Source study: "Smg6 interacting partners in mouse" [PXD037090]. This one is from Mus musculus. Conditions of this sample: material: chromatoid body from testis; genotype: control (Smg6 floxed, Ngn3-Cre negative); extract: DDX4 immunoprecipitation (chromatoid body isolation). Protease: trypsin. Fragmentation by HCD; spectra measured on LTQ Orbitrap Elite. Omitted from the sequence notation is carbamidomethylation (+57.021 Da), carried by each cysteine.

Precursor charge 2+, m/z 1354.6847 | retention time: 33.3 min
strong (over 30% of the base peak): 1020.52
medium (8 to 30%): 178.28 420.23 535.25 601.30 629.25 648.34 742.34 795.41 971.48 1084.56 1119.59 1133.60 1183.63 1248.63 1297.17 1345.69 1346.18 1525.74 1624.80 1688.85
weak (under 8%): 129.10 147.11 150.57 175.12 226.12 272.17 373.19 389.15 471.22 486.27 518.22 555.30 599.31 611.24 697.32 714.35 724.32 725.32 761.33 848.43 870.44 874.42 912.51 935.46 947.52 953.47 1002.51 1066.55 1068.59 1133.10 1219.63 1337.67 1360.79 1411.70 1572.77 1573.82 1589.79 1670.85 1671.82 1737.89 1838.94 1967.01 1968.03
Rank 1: DGVGDGQLKTLVNYEVPQFLDCLK
Certainty: 99%
Molecular formula: C120H190N30O39S
Monoisotopic mass: 2707.3527 Da
Mass error: +0.8 ppm
Explained intensity: 84%
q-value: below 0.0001
From protein: Piwi-like protein 1 (Piwil1, Q9JMB7)
Position in protein: 703-726
Species: Mus musculus
Precursor neutral mass: 2707.355 Da
Order not fixed by the main ion series: G2-D5, G6-Q7, P17-Q18, C22-L23
Labelled peaks:
129.10 y1-H2O
147.11 y1
226.12 PQ internal
373.19 PQF internal
389.15 LDC internal
420.23 y3
486.27 PQFL internal
518.22 y4-NH3
535.25 y4
601.30 PQFLD internal
611.24 b7-H2O
629.25 b7
648.34 y5
714.35 a8
724.32 b8-H2O
742.34 b8
761.33 PQFLDC internal
795.41 y6
870.44 b9
953.47 b10-H2O
971.48 b10
1002.51 y8-H2O
1020.52 y8
1066.55 b11-H2O
1084.56 b11
1119.59 y9
1133.10 y19^2
1133.60 y19^2 iso1
1183.63 b12
1248.63 y10
1297.17 y23^2
1345.69 parent-H2O^2
1346.18 parent-H2O^2 iso1
1411.70 y11
1525.74 y12
1589.79 b15
1624.80 y13
1670.85 b16-H2O
1671.82 b16-NH3
1688.85 b16
1737.89 y14
1838.94 y15